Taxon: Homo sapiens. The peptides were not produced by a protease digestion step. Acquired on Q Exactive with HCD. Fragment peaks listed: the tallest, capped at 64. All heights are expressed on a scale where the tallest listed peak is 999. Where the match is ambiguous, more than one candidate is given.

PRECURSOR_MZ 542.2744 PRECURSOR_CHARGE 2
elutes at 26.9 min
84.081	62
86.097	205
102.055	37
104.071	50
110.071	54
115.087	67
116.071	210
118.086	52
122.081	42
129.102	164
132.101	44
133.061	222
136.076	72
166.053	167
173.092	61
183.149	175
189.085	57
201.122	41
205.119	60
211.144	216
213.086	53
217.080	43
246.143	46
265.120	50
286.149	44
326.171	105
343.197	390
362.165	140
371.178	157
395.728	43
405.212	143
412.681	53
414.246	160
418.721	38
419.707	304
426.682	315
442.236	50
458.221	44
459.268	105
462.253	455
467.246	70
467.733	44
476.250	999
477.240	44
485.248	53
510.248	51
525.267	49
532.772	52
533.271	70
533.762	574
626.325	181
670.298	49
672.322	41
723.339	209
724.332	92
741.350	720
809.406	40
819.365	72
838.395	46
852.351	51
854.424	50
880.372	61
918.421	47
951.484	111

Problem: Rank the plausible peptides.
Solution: REKPDDPLN [99%]

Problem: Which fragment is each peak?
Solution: 133.061 [y1], 246.143 [y2], 343.197 [y3], 458.221 [y4], 670.298 [y6], 286.149 [b2], 414.246 [b3], 626.325 [b5], 741.350 [b6], 371.178 [b6++], 838.395 [b7], 419.707 [b7++], 951.484 [b8], 476.250 [b8++], 326.171 [y3-NH3], 723.339 [b6-H2O], 724.332 [b6-NH3], 467.246 [b8-H2O++], 467.733 [b8-NH3++], 533.271 [prec-H2O++], 533.762 [prec-NH3++], 183.149 [int. PL-CO], 211.144 [int. PL], 213.086 [int. PD], 84.081 [imm K-NH3], 86.097 [imm L/I], 102.055 [imm E]